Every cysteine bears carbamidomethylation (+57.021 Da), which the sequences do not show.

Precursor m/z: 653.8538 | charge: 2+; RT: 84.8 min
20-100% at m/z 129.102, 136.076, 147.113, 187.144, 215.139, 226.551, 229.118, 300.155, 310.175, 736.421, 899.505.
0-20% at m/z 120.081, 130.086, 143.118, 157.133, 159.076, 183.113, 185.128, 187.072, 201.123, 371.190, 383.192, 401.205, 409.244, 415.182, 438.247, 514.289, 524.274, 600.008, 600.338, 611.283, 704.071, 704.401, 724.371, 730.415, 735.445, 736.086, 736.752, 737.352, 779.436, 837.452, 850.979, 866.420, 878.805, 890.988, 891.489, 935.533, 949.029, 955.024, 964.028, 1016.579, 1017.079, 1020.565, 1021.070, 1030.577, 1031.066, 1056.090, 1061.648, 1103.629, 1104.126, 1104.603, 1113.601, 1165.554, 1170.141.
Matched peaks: 611.283 is y5; 724.371 is y6 +L; 837.452 is y7 +L; 371.190 is b4; 524.274 is y9-H2O++; 143.118 is a2; 136.076 is imm(Y)
Candidates, best first:
1. GLAEVLLSYGER - fairly high
Modifications: none
Formula: C58H95N15O19
Mass error: +0.1 ppm
Matched intensity: 8%
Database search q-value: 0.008
Measured neutral mass: 1305.693 Da
Stretches of unproven order: G1-E4, S8-R12

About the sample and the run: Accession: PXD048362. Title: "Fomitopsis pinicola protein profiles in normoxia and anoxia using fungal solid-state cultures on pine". The sample comes from Fomitopsis pinicola. Proteolytic enzyme: trypsin. What were the spectra measured on? Orbitrap Exploris 480.